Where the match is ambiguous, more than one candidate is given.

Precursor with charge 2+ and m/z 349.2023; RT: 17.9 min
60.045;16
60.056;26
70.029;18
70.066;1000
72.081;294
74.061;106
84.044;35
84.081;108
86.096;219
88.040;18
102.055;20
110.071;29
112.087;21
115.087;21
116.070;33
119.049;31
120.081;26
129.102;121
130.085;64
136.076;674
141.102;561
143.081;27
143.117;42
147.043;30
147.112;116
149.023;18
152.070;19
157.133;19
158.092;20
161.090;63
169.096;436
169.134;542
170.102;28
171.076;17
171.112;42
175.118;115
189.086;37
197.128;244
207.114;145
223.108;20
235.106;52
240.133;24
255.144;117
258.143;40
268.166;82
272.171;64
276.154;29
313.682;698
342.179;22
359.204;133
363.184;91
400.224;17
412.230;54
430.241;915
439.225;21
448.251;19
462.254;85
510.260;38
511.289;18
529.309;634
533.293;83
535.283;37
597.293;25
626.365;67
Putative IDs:
  APVASPR (very strong)
Modifications: none
Calculated monoisotopic mass: 696.3919 Da
Precursor error: -2.6 ppm
Bond coverage: 6 of 6
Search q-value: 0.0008
Protein: Protein MRH1 (MRH1, Q12117)
Location: 285-291
Residues whose order the peaks leave open: none
Annotated peaks: [(60.045, "immonium S"), (70.066, "immonium P"), (72.081, "immonium V"), (112.087, "immonium R-NH3"), (141.102, "a2"), (143.117, "int(VA-CO)"), (158.092, "y1-NH3"), (169.096, "b2"), (169.134, "int(PV-CO)"), (170.102, "b2+i"), (171.112, "int(VA)"), (175.118, "y1"), (197.128, "int(PV)"), (207.114, "y4-NH3^2"), (240.133, "int(VAS-H2O)"), (255.144, "y2-NH3"), (258.143, "int(VAS)"), (268.166, "b3"), (272.171, "y2"), (313.682, "y6^2"), (342.179, "y3-NH3"), (359.204, "y3"), (412.230, "y4-H2O"), (430.241, "y4"), (511.289, "y5-H2O"), (529.309, "y5"), (626.365, "y6")]

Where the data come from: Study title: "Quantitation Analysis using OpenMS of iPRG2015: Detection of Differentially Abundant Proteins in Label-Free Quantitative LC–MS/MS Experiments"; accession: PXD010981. The biological material was derived from Saccharomyces cerevisiae. The sample: strain: S288c (ATCC 204508); material: tryptic digest of whole cells with spiked-in protein digests; spike-in mixture: sample 1. The protease here was trypsin. Note that the data were acquired on Q Exactive with HCD fragmentation.